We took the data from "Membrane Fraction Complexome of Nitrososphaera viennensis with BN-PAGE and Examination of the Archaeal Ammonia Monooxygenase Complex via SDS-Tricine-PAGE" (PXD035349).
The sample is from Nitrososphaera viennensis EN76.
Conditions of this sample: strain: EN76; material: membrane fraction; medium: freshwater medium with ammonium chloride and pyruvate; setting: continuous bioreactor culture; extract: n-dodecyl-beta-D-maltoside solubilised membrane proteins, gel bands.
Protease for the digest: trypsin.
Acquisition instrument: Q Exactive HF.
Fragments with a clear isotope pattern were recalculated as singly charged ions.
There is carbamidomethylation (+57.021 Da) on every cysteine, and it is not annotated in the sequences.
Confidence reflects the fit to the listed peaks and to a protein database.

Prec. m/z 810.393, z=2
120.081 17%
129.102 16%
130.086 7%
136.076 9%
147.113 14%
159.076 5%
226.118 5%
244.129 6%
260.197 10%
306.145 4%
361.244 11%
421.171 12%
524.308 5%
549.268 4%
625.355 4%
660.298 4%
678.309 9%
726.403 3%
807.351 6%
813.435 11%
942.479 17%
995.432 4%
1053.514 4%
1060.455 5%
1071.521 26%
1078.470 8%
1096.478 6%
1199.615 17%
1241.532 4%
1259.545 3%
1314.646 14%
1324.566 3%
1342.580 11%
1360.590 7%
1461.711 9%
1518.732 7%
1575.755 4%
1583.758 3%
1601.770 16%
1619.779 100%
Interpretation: TGFDKEESTTYTIK, 99%
Modifications: none
Formula: C71H110N16O27
Matched intensity: 92%
Cleavages seen: 13 of 13
From protein: Uncharacterized protein (NVIE_028890, A0A060HPV5)
Position in protein: 73-86
Organism: Nitrososphaera viennensis
Neutral mass: 1618.771 Da
Order not fixed by the main ion series: none
Explained peaks: {"imm F": 120.081, "y1-H2O": 129.102, "y1-NH3": 130.086, "imm Y": 136.076, "y1": 147.113, "b2": 159.076, "internal-DK": 244.129, "y2": 260.197, "b3": 306.145, "y3": 361.244, "b4": 421.171, "y4": 524.308, "b5": 549.268, "y5": 625.355, "b6-H2O": 660.298, "b6": 678.309, "y6": 726.403, "b7": 807.351, "y7": 813.435, "y8": 942.479, "b9": 995.432, "y9-H2O": 1053.514, "y9": 1071.521, "b10-H2O": 1078.470, "b10": 1096.478, "y10": 1199.615, "b11-H2O": 1241.532, "b11": 1259.545, "y11": 1314.646, "b12-H2O": 1342.580, "b12": 1360.590, "y12": 1461.711, "y13": 1518.732, "precursor": 1619.779}